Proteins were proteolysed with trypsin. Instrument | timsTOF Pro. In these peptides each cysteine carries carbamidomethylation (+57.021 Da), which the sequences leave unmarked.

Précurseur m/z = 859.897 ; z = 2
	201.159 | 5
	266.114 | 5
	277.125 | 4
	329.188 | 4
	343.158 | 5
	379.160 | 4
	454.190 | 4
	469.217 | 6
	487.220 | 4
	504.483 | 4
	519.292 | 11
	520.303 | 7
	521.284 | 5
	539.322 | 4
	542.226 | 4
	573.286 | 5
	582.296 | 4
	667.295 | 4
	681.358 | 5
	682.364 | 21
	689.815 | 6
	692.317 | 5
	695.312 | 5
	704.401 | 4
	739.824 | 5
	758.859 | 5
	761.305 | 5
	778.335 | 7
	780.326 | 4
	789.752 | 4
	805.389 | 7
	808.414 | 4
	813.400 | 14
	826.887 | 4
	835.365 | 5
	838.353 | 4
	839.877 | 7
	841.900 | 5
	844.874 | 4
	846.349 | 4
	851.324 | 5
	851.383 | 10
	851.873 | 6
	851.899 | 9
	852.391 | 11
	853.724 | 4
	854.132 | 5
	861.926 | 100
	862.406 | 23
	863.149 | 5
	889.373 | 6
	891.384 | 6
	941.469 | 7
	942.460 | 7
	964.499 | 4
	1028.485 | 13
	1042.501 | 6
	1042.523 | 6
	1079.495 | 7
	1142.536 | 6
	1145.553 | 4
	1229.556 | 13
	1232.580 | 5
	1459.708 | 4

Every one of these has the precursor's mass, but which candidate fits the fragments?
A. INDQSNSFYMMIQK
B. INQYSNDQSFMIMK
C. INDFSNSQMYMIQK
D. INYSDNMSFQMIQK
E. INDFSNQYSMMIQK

INDFSNSQMYMIQK, candidate C. Matching b and y ions: 3 for A, 1 for B, 9 for C, 2 for D and 5 for E.

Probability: 0.99
Peak annotations: y5 682.364, y6 813.400, y8 1028.485, y10 1229.556, y4 519.292, parent-17^2 851.383, y7 941.469, b7 778.335, b8-17 889.373, y9 1142.536, b3 343.158, b7-17 761.305